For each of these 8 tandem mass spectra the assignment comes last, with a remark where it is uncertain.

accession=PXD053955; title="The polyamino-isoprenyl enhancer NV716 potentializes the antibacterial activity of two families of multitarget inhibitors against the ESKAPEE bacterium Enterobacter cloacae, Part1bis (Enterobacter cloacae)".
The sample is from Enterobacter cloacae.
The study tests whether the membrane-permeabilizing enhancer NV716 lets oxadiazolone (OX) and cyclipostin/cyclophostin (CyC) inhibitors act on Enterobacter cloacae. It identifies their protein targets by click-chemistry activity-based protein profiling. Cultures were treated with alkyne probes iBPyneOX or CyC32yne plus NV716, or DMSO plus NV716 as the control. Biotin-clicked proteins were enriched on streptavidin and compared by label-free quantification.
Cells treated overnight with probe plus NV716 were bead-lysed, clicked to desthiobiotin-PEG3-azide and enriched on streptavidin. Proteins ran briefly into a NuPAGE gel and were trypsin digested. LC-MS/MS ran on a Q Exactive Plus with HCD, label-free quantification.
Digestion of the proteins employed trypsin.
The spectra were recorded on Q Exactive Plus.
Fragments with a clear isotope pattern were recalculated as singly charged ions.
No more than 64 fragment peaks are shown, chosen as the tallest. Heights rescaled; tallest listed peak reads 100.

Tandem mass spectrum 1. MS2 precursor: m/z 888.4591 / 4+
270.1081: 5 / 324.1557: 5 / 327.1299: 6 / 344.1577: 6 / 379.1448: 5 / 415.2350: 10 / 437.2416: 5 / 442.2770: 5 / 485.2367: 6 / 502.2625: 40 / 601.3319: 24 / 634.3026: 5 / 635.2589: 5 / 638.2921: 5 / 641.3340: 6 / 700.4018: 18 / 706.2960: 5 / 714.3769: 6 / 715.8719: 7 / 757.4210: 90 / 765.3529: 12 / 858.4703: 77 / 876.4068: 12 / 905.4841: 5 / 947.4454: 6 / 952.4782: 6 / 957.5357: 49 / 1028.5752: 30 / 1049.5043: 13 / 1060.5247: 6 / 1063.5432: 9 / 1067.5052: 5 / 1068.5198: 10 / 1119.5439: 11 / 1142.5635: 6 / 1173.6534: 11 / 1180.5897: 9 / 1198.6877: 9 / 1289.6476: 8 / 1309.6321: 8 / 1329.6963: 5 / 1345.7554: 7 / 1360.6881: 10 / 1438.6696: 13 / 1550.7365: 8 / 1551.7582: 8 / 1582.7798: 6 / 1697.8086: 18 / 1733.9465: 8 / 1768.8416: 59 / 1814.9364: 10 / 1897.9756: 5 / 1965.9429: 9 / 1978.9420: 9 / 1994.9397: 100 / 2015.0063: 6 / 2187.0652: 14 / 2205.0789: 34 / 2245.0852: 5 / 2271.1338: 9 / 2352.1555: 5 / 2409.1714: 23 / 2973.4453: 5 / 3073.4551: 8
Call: FAC[+57.0215]QQAGIALAGGHSIDAPEPIFGLAVTGVVPTER at M+1
How sure: 99%
Peak annotations:
y4 502.2625
y5 +V 601.3319
y6 +V 700.4018
y7 +G 757.4210
y8 +T 858.4703
y9 +V 957.5357
y10 +A 1028.5752
y12 +GL 1198.6877
y13 +F 1345.7554
b3 +FAC[+57.0215] 379.1448
b5 +QQ 635.2589
b6 +A 706.2960
b8 +GI 876.4068
b9 +A 947.4454
b10 +L 1060.5247
b16 1582.7798
b17 +D 1697.8086
b18 +A 1768.8416
b20 +PE 1994.9397
b22 +PI 2205.0789
b23 +F 2352.1555
b24 +G 2409.1714
y4-NH3 485.2367
b22-H2O 2187.0652
int(PEP) 324.1557
int(PIFG) 415.2350
int(PEPI) 437.2416
int(PEPIFG) 641.3340

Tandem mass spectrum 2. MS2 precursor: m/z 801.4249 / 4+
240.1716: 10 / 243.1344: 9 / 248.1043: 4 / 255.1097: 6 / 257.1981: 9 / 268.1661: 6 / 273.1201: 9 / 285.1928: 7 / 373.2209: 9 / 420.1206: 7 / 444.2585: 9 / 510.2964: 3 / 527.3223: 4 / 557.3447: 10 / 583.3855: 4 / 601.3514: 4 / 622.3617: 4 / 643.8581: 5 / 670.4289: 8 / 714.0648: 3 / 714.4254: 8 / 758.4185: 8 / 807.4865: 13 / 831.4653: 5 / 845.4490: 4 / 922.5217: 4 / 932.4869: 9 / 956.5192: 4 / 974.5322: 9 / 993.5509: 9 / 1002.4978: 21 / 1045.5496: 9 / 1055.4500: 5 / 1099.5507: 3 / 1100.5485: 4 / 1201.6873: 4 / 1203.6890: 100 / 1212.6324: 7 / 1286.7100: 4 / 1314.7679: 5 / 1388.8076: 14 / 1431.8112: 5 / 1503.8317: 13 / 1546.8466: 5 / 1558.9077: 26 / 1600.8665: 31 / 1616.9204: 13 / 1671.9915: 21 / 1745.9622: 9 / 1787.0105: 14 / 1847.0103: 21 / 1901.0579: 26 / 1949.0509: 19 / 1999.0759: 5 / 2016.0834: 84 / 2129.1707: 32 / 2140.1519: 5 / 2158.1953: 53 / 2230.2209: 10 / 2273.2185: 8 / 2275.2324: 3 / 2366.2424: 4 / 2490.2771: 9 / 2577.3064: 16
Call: [+43.0058]-KILEVSGC[+57.0215]DPLTTELDGKPLADHLLAPTR
How sure: 60%
Next best: K[+43.0058]ILEVSGC[+57.0215]DPLTTELDGKPLADHLLAPTR - 30%
Peak annotations, assuming the first:
y3 +PTR 373.2209
y4 +A 444.2585
y5 +L 557.3447
y6 +L 670.4289
y7 +H 807.4865
y8 +D 922.5217
y9 +A 993.5509
y11 +PL 1203.6890
y13 +GK 1388.8076
y14 +D 1503.8317
y15 +L 1616.9204
y16 +E 1745.9622
y17 +T 1847.0103
y18++ +T 974.5322
y20 +PL 2158.1953
y21 +D 2273.2185
y21+++ 758.4185
y23 +GC[+57.0215] 2490.2771
y24 +S 2577.3064
b2 +[+43.0058]-KI 285.1928
b4 +LE 527.3223
y12-NH3 1314.7679
b2-NH3 268.1661
b4-NH3 510.2964
a2 257.1981
int(LE) 243.1344
int(SGC[+57.0215]D) 420.1206

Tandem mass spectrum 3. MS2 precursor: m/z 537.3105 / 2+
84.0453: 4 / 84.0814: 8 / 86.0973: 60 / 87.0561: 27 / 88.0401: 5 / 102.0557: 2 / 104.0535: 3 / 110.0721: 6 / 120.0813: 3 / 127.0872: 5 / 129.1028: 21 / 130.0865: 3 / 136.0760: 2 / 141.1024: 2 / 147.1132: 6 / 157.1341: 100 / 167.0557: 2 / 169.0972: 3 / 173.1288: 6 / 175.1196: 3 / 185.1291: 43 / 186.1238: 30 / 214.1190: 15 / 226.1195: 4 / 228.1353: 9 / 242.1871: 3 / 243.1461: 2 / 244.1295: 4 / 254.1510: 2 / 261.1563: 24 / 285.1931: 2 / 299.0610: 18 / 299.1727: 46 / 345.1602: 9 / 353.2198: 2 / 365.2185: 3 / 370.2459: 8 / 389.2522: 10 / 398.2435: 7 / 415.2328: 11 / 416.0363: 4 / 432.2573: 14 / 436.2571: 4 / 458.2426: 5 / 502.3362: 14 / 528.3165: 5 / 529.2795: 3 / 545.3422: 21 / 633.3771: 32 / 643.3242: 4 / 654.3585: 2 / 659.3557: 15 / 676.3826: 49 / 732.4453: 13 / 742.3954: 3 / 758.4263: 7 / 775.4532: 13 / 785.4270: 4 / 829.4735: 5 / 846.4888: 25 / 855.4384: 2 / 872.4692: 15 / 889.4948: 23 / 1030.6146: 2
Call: ALNVMLK[+43.0058]NK
How sure: 90%
Peak annotations:
y1 +K 147.1132
y2 +N 261.1563
y3 +K[+43.0058] 432.2573
y4 +L 545.3422
y5 +M 676.3826
y6 +V 775.4532
y7 +N 889.4948
b2 +AL 185.1291
b3 +N 299.1727
b4 +V 398.2435
b5 +M 529.2795
y1-H2O 129.1028
y1-NH3 130.0865
y2-H2O 243.1461
y2-NH3 244.1295
y3-NH3 415.2328
y4-NH3 528.3165
y5-NH3 659.3557
y6-NH3 758.4263
y7-NH3 872.4692
a2 157.1341
a4 370.2459
int(NV-CO) 186.1238
int(NV) 214.1190
int(LN) 228.1353
int(LK[+43.0058]) 285.1931
int(NVM) 345.1602
int(LNVM) 458.2426
K-NH3 immonium 84.0814
L/I immonium 86.0973
N immonium 87.0561
M immonium 104.0535

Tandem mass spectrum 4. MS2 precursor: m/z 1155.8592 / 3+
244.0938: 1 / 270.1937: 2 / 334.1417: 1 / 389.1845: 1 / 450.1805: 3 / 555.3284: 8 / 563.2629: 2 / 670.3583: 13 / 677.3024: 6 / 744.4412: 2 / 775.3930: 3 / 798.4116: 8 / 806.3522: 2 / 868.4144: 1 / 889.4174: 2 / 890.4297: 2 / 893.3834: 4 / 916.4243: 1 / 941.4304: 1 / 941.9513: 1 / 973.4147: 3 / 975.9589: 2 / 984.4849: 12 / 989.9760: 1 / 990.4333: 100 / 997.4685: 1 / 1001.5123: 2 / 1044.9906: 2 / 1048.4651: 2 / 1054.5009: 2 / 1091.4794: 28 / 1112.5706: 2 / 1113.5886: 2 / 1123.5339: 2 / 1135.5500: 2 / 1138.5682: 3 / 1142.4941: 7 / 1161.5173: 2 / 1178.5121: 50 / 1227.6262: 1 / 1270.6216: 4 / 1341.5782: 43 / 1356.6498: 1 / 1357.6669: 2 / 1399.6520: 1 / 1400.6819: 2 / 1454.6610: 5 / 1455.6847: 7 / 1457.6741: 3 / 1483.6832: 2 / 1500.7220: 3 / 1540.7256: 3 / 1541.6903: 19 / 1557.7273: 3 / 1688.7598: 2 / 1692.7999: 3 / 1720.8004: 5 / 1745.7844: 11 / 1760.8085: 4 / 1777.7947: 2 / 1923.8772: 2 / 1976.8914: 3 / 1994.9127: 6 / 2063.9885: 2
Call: LRDAVDQWK[+43.0058]DETGYGFSLYSTPSENLC[+57.0215]DR
How sure: 90%
Peak annotations:
y3 +C[+57.0215]DR 450.1805
y4 +L 563.2629
y5 +N 677.3024
y6 +E 806.3522
y7 +S 893.3834
y8 +P 990.4333
y9 +T 1091.4794
y10 +S 1178.5121
y11 +Y 1341.5782
y12 +L 1454.6610
y13 +S 1541.6903
y14 +F 1688.7598
y15 +G 1745.7844
b2 +LR 270.1937
b5 +DAV 555.3284
b6 +D 670.3583
b7 +Q 798.4116
b8 +W 984.4849
b10 +K[+43.0058]D 1270.6216
b11 +E 1399.6520
b12 +T 1500.7220
b13 +G 1557.7273
b14 +Y 1720.8004
b15 +G 1777.7947
b15++ 889.4174
y8-NH3 973.4147
b9-NH3 1138.5682
b12-NH3 1483.6832
b13-NH3 1540.7256
b15-NH3 1760.8085
b17-NH3 1994.9127
b17-H2O++ 997.4685
b18-NH3++ 1054.5009
b19-H2O++ 1135.5500
a14 1692.7999
int(DQ) 244.0938

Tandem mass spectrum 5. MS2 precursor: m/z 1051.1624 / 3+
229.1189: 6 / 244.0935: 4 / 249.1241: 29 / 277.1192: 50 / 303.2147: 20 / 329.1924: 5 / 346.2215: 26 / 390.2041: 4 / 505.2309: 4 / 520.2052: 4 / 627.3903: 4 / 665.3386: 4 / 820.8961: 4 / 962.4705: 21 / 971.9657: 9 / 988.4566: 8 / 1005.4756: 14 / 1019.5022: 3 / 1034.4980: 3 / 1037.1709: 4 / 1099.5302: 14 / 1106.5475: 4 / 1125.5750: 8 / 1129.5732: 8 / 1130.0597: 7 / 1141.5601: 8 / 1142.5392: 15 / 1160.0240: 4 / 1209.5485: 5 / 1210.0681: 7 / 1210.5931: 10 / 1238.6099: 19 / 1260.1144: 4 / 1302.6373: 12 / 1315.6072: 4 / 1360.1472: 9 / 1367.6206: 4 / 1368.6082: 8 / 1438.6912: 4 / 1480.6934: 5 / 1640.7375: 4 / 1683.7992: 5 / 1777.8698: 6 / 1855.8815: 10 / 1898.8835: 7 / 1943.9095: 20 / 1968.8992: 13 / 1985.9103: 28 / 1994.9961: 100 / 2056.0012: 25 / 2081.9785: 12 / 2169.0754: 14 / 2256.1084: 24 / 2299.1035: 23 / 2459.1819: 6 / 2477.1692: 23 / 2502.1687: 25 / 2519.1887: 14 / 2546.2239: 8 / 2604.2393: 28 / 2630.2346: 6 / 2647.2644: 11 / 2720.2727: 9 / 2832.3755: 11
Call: no peptide assigned

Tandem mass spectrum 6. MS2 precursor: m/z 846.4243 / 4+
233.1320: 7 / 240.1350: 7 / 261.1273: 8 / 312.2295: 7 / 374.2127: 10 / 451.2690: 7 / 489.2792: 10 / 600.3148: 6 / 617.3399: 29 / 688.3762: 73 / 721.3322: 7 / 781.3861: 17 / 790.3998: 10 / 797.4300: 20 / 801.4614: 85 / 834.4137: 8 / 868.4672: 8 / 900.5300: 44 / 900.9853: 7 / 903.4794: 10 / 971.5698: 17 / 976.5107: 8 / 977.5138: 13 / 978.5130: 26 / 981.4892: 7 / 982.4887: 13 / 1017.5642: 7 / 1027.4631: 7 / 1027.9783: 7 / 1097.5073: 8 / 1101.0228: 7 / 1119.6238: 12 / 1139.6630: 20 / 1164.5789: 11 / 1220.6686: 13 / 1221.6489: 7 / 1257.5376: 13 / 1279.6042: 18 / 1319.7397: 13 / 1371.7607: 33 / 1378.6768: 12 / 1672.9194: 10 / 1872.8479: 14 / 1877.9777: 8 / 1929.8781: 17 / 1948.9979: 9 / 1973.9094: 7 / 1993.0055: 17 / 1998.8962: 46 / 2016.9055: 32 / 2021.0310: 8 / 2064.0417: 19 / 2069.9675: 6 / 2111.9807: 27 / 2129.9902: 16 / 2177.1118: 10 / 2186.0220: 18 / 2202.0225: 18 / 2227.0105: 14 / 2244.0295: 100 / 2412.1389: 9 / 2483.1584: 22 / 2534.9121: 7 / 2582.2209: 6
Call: SQQVTDAC[+57.0215]HK[+43.0058]HGGFYLGSIGGPAAVLAQNSIR
How sure: 30%
Next best: [+43.0058]-SQQVTDAC[+57.0215]HKHGGFYLGSIGGPAAVLAQNSIR - 5%
Peak annotations, assuming the first:
y4 489.2792
y5 +Q 617.3399
y6 +A 688.3762
y7 +L 801.4614
y8 +V 900.5300
y9 +A 971.5698
y11 +PA 1139.6630
b16 1872.8479
b17 +G 1929.8781
b18 +S 2016.9055
b19 +I 2129.9902
b21 +GG 2244.0295
b23 +PA 2412.1389
b24 +A 2483.1584
b25 +V 2582.2209
y5-NH3 600.3148
b18-H2O 1998.8962
b19-H2O 2111.9807
b21-NH3 2227.0105
int(PAA) 240.1350

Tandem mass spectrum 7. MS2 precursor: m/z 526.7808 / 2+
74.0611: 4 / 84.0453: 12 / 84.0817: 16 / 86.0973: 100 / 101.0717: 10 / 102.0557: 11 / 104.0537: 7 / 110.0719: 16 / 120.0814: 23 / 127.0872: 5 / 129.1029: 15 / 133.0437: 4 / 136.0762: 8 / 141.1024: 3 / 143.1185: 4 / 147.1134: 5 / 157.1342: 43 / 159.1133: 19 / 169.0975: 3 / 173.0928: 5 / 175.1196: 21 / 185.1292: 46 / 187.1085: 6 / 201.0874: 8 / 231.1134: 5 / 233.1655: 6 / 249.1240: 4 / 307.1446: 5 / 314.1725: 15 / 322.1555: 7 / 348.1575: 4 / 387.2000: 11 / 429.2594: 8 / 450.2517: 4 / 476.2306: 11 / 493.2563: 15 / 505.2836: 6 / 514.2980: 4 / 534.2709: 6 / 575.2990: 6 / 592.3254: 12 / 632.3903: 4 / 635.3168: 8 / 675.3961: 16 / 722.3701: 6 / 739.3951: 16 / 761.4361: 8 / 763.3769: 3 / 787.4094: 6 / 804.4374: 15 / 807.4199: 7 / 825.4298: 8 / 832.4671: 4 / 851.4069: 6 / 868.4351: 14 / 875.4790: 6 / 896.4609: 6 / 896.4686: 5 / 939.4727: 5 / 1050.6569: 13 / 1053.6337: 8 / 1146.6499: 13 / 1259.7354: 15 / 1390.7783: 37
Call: LAEFVK[+43.0058]M[+15.9949]R
How sure: 90%
Peak annotations:
y1 +R 175.1196
y2 +M[+15.9949] 322.1555
y3 +K[+43.0058] 493.2563
y4 +V 592.3254
y5 +F 739.3951
y6 +E 868.4351
y7 +A 939.4727
b2 +LA 185.1292
b3 +E 314.1725
y3-CH4SO 429.2594
y3-NH3 476.2306
y4-NH3 575.2990
y5-CH4SO 675.3961
y5-NH3 722.3701
y6-CH4SO 804.4374
y6-NH3 851.4069
y7-CH4SO 875.4790
a2 157.1342
int(AE-CO) 173.0928
int(AE) 201.0874
int(AEF) 348.1575
E-H2O immonium 84.0453
L/I immonium 86.0973
E immonium 102.0557
M immonium 104.0537
F immonium 120.0814

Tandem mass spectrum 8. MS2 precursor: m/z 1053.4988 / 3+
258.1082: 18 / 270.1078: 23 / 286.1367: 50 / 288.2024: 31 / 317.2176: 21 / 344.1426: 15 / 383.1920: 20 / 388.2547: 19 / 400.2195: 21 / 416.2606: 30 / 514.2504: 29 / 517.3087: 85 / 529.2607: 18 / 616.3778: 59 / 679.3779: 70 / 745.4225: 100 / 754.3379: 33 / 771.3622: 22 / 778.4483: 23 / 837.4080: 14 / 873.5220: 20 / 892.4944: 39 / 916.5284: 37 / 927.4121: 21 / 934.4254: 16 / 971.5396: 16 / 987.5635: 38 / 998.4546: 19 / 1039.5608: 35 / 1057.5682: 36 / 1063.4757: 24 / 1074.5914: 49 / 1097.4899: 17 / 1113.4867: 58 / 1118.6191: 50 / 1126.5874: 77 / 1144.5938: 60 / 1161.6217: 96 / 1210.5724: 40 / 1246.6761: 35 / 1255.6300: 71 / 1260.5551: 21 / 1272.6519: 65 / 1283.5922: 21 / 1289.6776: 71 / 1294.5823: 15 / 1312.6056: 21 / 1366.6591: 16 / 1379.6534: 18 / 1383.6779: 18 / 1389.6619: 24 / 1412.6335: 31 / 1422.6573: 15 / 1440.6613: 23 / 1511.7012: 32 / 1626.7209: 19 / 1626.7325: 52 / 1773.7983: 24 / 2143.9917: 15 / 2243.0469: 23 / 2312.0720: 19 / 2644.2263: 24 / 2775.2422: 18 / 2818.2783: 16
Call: VADLDPAYHDLTEADFQESFNVGSFAIGK at M+2
How sure: 99%
Peak annotations:
y3 +IGK 317.2176
y4 +A 388.2547
y7 +GSF 679.3779
y8 +V 778.4483
y9 +N 892.4944
y10 +F 1039.5608
y11 +S 1126.5874
y12 +E 1255.6300
y13 +Q 1383.6779
y21 2312.0720
b3 +VAD 286.1367
b5 +LD 514.2504
b10 1097.4899
b11 +L 1210.5724
b13 +TE 1440.6613
b14 +A 1511.7012
b15 +D 1626.7325
b16 +F 1773.7983
y13-NH3 1366.6591
b13-H2O 1422.6573
int(DLD) 344.1426